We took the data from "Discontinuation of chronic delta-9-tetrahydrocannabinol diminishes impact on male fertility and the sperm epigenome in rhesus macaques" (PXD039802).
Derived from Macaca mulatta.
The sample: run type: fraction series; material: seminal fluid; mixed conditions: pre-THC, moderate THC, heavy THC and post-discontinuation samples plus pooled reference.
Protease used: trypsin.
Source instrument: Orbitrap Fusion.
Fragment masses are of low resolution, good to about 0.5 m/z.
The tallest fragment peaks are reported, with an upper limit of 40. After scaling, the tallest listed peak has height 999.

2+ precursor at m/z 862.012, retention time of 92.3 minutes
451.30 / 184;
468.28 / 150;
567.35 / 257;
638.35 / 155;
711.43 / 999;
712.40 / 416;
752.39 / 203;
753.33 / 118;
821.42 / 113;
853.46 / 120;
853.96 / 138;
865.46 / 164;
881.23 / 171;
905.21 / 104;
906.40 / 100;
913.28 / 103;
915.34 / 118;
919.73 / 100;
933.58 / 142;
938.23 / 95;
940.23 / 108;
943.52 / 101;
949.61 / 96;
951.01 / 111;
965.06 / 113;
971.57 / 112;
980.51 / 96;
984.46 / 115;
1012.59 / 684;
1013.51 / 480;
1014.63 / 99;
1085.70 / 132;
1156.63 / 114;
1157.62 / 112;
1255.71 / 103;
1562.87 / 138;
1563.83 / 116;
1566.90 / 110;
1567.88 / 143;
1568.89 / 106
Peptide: (+304.21)-YVANIFPYK(+304.21)
Confidence: likely
Next best: (+304.21)-YVANLFPYK(+304.21) [unlikely]
The I/L forms fit the peaks equally well.
Fragment assignments, taking the likeliest candidate: [(451.30, "y(1)"), (468.28, "b(1)"), (567.35, "b(2)"), (638.35, "b(3)"), (711.43, "y(3)"), (712.40, "y(3)+i"), (752.39, "b(4)"), (753.33, "b(4)+i"), (865.46, "b(5)"), (971.57, "y(5)"), (1012.59, "b(6)"), (1013.51, "b(6)+i"), (1085.70, "y(6)"), (1156.63, "y(7)"), (1255.71, "y(8)")]